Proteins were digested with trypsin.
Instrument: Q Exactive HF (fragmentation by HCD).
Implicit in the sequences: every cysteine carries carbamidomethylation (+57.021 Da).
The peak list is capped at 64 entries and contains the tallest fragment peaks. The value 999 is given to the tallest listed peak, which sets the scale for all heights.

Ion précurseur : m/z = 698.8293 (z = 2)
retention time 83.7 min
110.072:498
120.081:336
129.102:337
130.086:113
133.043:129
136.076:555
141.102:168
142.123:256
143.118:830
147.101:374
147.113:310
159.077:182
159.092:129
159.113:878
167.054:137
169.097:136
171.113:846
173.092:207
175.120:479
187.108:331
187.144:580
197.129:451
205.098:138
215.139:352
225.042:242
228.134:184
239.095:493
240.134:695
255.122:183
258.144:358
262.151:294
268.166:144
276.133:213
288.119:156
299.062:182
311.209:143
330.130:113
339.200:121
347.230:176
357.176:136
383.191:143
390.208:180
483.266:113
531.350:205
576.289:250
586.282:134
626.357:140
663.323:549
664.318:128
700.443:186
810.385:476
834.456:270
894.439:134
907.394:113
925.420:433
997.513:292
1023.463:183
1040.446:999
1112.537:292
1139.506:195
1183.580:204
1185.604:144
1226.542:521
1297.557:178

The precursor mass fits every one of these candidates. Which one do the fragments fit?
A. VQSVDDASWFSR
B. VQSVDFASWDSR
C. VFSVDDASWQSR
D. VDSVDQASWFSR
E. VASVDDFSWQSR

Final answer: E, VASVDDFSWQSR. The counts of b and y ions that match are 4 for A, 4 for B, 6 for C, 3 for D and 13 for E.

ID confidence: confident
Interpreted peaks: y1 (175.120), y2 (262.151), y3 (390.208), y4 (576.289), y5 (663.323), y6 (810.385), y7 (925.420), y8 (1040.446), y9 (1139.506), y10 (1226.542), y11 (1297.557), b2 (171.113), b3 (258.144), y7-H2O (907.394), b3-H2O (240.134), b4-H2O (339.200), a2 (143.118), AS internal (159.077), SV-CO internal (159.113), SV-H2O internal (169.097), SV internal (187.108), VDD internal (330.130), immonium F (120.081), immonium W (159.092)